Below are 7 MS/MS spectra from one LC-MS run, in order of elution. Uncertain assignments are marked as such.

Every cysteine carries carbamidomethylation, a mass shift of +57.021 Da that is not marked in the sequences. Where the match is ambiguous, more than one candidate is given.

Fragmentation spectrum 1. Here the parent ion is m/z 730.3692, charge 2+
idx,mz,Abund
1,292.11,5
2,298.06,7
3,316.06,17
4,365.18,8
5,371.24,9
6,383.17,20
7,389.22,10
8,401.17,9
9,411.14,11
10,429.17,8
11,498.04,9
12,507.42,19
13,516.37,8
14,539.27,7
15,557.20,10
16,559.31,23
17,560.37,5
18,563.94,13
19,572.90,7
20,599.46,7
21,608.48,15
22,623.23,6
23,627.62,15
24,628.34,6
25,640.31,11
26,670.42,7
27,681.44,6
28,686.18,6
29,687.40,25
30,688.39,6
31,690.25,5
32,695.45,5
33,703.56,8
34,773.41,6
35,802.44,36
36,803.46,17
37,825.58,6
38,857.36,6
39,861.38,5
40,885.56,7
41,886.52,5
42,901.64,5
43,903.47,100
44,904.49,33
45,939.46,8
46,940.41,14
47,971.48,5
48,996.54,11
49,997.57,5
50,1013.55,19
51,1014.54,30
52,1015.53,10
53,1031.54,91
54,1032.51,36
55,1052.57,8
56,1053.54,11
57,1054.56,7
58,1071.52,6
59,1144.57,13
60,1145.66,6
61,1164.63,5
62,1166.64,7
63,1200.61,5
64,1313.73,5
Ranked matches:
#1 EDAIQTDQGLELK - 0.99
Mass error: +2.5 ppm
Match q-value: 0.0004
Fragment annotation: 903.47 is y8; 1031.54 is y9; 802.44 is y7; 1032.51 is y9 isotope; 904.49 is y8 isotope; 1014.54 is y9-NH3; 687.40 is y6; 559.31 is y5; 1013.55 is y9-H2O; 507.42 is y9-H2O++; 316.06 is b3; 803.46 is y7 isotope; 608.48 is y11++; 940.41 is b9-H2O; 563.94 is y10-H2O++; 1144.57 is y10; 640.31 is b6-H2O; 411.14 is b4-H2O; 1053.54 is b10-H2O; 389.22 is y3; 557.20 is b5; 1015.53 is y9-NH3 isotope; 401.17 is a4; 371.24 is y3-H2O; 516.37 is y9++; 429.17 is b4; 885.56 is y8-H2O; 539.27 is b5-H2O; 298.06 is b3-H2O; 670.42 is y6-NH3; 572.90 is y10++; 1145.66 is y10 isotope; 688.39 is y6 isotope; 1071.52 is b10; 773.41 is b7; 560.37 is y5 isotope; 1200.61 is b11

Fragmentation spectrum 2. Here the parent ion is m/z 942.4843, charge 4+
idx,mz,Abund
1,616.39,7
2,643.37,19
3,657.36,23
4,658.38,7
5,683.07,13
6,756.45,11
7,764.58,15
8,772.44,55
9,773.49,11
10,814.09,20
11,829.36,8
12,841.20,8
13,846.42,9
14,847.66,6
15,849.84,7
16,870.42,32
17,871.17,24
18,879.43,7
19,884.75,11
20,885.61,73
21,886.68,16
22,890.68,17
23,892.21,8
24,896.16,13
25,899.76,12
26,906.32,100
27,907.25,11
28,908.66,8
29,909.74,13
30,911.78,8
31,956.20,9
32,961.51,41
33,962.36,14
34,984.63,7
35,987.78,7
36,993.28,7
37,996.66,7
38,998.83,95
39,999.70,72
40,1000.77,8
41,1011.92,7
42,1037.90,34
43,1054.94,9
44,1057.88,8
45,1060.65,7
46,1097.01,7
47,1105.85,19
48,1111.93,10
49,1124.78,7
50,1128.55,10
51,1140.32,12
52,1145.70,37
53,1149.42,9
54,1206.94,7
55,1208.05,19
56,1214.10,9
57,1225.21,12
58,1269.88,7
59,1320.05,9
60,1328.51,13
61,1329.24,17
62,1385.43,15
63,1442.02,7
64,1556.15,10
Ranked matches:
#1 VHQILDNKPGYVYVLAPN(+0.98)STSENDIILDPQVDAK - 0.60
#2 VHQILDN(+0.98)KPGYVYVLAPNSTSENDIILDPQVDAK - 0.15
#3 VHQILDNKPGYVYVLAPNSTSEN(+0.98)DIILDPQVDAK - 0.10
Fragment annotation for the leading candidate: 906.32 is b16++; 998.83 is y9; 885.61 is y8; 999.70 is y9 isotope; 772.44 is y7; 1145.70 is b31+++; 1037.90 is b28+++; 870.42 is b15++; 657.36 is y6; 814.09 is b14++; 1208.05 is b33+++; 886.68 is y8 isotope; 1385.43 is b25++; 764.58 is b13++; 683.07 is b12++; 773.49 is y7 isotope; 1111.93 is y10 or y21-H2O++; 1556.15 is b28++; 1214.10 is b22++; 658.38 is y6 isotope; 1442.02 is b26++

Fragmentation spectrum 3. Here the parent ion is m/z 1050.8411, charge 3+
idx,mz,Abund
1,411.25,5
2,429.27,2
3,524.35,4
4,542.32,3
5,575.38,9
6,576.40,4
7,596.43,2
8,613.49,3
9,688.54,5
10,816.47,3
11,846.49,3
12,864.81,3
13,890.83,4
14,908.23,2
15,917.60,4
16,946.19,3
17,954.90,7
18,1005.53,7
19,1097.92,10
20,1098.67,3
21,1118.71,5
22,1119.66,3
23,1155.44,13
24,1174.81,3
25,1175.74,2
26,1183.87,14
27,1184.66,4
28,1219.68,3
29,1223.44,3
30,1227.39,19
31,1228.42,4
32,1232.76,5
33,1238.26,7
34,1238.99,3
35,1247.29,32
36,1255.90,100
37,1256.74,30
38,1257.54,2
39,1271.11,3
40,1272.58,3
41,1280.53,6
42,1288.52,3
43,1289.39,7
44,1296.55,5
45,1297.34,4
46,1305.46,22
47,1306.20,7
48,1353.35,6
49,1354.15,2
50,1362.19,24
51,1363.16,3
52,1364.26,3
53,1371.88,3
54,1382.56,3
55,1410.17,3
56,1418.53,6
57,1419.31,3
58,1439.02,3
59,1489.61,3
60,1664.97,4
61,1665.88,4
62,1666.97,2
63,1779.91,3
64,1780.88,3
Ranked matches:
#1 EWILVGSGNNATKN(+0.98)GSSSN(+0.98)NSNTQIWITR - 0.65
#2 EWILVGSGNNATKN(+0.98)GSSSNN(+0.98)SNTQIWITR - 0.15
#3 EWILVGSGNNATKN(+0.98)GSSSNNSN(+0.98)TQIWITR - 0.10
Fragment annotation for the leading candidate: 1255.90 is y24++; 1305.46 is y25++; 1227.39 is y23++; 1183.87 is y22++; 1155.44 is y21++; 1097.92 is y20++; 575.38 is y4; 1005.53 is y18++; 1418.53 is y27++; 688.54 is y5; 411.25 is b3-H2O; 1118.71 is y9; 1232.76 is y10; 524.35 is b4-H2O; 917.60 is y7; 576.40 is y4 isotope; 542.32 is b4; 1119.66 is y9 isotope; 613.49 is a5; 429.27 is b3

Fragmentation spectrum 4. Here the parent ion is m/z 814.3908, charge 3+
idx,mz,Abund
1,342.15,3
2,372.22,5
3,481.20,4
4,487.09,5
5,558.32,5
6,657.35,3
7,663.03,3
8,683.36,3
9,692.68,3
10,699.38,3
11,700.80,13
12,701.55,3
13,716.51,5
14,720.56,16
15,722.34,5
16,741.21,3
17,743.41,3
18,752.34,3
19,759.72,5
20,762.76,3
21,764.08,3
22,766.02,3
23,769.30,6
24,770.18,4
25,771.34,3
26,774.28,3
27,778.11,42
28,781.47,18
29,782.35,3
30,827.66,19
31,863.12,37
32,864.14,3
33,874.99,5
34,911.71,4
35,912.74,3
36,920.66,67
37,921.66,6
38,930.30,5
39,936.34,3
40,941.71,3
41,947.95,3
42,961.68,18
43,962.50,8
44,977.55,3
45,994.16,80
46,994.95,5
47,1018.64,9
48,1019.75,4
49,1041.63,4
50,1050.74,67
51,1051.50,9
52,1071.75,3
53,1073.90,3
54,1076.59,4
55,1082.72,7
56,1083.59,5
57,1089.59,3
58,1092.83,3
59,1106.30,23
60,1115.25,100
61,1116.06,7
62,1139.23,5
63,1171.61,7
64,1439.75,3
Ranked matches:
#1 VLELM(+15.99)DAVDSYIDSPVREMDK - 0.99
Mass error: +0.2 ppm
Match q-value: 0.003
Fragment annotation: 1115.25 is y19++; 994.16 is y17++; 920.66 is y16++; 1050.74 is y18++; 778.11 is y13++; 863.12 is y15++; 1106.30 is y19-H2O++ or y19-NH3++; 827.66 is y14++; 781.47 is y20+++; 961.68 is y8; 720.56 is y12++; 700.80 is y18+++; 962.50 is y8 isotope; 1076.59 is y9; 699.38 is b6-H2O; 1439.75 is y12; 1089.59 is b10; 342.15 is b3; 683.36 is b12++

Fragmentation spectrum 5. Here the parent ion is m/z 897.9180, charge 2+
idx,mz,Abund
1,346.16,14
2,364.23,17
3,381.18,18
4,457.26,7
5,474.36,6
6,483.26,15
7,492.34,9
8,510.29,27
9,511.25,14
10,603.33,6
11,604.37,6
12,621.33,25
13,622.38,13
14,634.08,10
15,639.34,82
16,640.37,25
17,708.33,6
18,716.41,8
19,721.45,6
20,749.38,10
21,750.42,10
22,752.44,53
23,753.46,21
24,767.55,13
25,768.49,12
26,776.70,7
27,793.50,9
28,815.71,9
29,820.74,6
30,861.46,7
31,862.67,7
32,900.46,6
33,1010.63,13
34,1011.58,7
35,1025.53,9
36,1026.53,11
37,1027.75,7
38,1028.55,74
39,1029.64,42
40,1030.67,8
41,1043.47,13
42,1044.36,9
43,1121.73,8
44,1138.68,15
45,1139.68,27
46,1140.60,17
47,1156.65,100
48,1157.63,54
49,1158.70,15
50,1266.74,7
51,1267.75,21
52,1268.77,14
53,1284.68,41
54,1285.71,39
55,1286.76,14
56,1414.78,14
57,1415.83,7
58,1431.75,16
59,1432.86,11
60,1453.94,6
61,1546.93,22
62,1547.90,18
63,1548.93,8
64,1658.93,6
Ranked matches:
#1 FTDFQQEFIEEFSK - 0.99
Mass error: +3.7 ppm
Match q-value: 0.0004
Fragment annotation: 1156.65 is y9; 639.34 is y5 or b5; 1028.55 is y8; 1157.63 is y9 isotope; 752.44 is y6; 1029.64 is y8 isotope; 1284.68 is y10; 1139.68 is y9-NH3 or b9-NH3; 510.29 is y4; 621.33 is b5-H2O or y5-H2O; 1546.93 is y12; 753.46 is y6 isotope; 1547.90 is y12 isotope; 381.18 is y3; 364.23 is b3; 1431.75 is y11; 483.26 is a4; 1138.68 is b9-H2O or y9-H2O; 511.25 is b4; 1414.78 is b11; 346.16 is b3-H2O; 1010.63 is y8-H2O; 1043.47 is b8; 767.55 is b6; 1432.86 is y11 isotope; 1026.53 is b8-NH3; 750.42 is b6-NH3; 749.38 is b6-H2O; 634.08 is y10-H2O++; 1025.53 is b8-H2O; 1044.36 is b8 isotope; 492.34 is y4-H2O; 716.41 is y11++; 1415.83 is b11 isotope; 1266.74 is y10-H2O

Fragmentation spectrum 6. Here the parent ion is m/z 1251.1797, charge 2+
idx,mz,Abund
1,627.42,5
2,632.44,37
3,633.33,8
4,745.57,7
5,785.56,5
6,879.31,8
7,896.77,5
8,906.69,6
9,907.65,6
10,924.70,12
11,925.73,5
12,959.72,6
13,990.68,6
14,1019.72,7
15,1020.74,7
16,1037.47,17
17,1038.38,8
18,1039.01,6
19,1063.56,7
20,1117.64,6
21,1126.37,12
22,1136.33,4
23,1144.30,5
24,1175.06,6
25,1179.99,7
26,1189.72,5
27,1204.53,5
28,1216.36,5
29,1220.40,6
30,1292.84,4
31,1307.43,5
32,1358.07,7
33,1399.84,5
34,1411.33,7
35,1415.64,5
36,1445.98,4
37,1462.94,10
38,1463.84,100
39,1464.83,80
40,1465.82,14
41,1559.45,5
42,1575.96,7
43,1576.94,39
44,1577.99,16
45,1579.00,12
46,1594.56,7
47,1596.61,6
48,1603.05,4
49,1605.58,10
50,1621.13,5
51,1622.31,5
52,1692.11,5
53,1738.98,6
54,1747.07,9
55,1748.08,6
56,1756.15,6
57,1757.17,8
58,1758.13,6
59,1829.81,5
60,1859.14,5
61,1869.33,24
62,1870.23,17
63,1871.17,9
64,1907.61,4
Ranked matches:
#1 LLAASGLQGLLPN(+0.98)EYTLLPVSSDK isolated at M+1 - 0.70
Fragment annotation: 1463.84 is y13; 1464.83 is y13 isotope; 1576.94 is y14; 632.44 is y6; 1869.33 is b18; 1870.23 is b18 isotope; 1577.99 is y14 isotope; 924.70 is b10; 1747.07 is y16; 633.33 is y6 isotope; 1020.74 is b11-NH3; 1019.72 is b11-H2O; 745.57 is y7; 906.69 is b10-H2O; 959.72 is y9; 1748.08 is y16 isotope; 1756.15 is b17; 1738.98 is b17-NH3; 896.77 is a10; 925.73 is b10 isotope; 1445.98 is y13-H2O

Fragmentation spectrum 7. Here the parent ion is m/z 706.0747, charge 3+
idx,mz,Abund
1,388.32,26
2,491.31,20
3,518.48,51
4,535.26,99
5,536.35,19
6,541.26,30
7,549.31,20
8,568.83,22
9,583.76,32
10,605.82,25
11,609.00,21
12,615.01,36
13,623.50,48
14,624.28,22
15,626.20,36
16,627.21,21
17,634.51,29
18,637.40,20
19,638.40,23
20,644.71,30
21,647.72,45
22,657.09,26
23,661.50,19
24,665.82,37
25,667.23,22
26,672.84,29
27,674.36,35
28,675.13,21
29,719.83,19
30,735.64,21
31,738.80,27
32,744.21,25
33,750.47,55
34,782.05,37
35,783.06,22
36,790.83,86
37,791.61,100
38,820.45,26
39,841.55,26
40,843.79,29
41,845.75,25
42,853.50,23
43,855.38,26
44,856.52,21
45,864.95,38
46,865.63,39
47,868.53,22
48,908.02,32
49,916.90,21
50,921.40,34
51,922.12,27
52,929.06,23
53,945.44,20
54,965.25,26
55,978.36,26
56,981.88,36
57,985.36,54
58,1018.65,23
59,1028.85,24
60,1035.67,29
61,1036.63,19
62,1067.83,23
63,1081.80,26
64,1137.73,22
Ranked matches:
#1 KIAAEIIELVGLDQSFLQK isolated at M+1 - 0.99
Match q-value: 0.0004
Fragment annotation: 535.26 is y4; 790.83 is b15++; 750.47 is y6; 985.36 is b18++; 518.48 is y9++; 865.63 is y7; 864.95 is b16++; 626.20 is b12++; 921.40 is b17++; 541.26 is b10++; 1035.67 is y9; 388.32 is y3; 868.53 is b8; 1137.73 is b11; 491.31 is b9++; 536.35 is y4 isotope; 1036.63 is y9 isotope

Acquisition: The study's record names Mesomycoplasma hyopneumoniae 232 and Mycoplasma feriruminatoris. The sample: strain: 232; material: cells; medium: Hayflick medium without glucose with 0.5% sodium pyruvate; time: 48 h growth. Protein cleavage by trypsin. Run on LTQ Orbitrap Velos, fragmented with CID. Fragment m/z values are accurate only to about 0.5.